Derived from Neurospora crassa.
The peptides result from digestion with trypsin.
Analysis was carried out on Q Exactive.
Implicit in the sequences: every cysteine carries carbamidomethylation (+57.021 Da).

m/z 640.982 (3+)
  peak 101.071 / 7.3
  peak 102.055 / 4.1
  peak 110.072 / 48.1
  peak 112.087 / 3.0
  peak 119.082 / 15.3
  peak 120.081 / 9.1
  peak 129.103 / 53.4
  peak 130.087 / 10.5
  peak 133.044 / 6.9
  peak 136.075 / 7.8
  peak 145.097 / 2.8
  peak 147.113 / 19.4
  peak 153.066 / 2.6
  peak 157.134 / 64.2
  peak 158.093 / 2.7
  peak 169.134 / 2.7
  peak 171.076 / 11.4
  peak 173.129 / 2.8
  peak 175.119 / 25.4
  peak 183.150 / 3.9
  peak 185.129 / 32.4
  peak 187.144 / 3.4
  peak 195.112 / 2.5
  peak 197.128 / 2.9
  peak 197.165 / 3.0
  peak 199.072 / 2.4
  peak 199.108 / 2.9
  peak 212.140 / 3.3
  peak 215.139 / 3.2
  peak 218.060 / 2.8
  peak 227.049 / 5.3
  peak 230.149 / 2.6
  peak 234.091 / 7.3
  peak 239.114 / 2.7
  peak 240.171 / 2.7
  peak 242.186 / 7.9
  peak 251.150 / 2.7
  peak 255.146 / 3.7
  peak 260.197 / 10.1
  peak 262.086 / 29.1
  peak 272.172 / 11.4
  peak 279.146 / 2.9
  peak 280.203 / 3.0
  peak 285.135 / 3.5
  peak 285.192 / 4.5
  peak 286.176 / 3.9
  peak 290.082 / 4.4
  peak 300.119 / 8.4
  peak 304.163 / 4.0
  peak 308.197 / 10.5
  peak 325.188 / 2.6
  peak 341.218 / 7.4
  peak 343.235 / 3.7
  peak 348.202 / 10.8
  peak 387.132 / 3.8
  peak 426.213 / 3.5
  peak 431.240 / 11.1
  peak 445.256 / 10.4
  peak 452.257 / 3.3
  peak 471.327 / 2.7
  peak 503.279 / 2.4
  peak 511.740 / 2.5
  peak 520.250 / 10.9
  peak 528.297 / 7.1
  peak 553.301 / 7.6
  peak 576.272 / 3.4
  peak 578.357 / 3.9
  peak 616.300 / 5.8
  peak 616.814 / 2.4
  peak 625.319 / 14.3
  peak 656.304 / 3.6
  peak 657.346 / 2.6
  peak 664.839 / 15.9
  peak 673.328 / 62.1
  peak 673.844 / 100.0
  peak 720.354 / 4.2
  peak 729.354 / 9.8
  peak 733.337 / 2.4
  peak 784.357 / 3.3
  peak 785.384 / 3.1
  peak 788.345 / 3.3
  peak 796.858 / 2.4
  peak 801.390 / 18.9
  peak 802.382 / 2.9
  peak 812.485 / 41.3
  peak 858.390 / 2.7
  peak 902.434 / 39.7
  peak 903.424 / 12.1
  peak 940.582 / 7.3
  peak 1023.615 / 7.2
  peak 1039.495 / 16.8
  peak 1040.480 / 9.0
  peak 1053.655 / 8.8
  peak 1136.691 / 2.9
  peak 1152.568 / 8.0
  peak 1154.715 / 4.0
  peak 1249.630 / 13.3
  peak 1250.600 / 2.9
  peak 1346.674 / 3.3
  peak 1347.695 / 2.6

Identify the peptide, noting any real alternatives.
ALTCEPPLHTQPGSQER (confidence 99%)

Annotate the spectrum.
101.071 = imm. Q, 102.055 = imm. E, 110.072 = imm. H, 112.087 = imm. R-17, 133.044 = imm. C(cam), 157.134 = a2, 158.093 = y1-17, 175.119 = y1, 185.129 = b2, 187.144 = int(LT-28), 195.112 = int(PP), 197.128 = int(LT-18), 215.139 = int(LT), 234.091 = int(TC-28), 239.114 = int(HT), 251.150 = int(LH), 262.086 = int(TC), 286.176 = b3, 290.082 = int(CE), 304.163 = y2, 308.197 = int(PPL), 348.202 = int(PLH), 387.132 = int(CEP), 445.256 = int(PPLH), 511.740 = y9-17^2+, 520.250 = y9^2+, 576.272 = y5, 616.300 = b11-17^2+, 625.319 = y11^2+, 656.304 = y6-17, 664.839 = y12-18^2+, 673.328 = y6, 673.844 = y12^2+, 729.354 = y13-18^2+, 784.357 = y7-17, 801.390 = y7, 902.434 = y8, 1039.495 = y9, 1152.568 = y10, 1249.630 = y11, 1346.674 = y12

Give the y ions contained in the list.
y1, y2, y5, y6, y7, y8, y9, y10, y11 and y12.

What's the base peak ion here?
The peak at m/z 673.844 is y12^2+: the last 12 residues (PPLHTQPGSQER), charge 2+.

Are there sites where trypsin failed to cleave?
None present.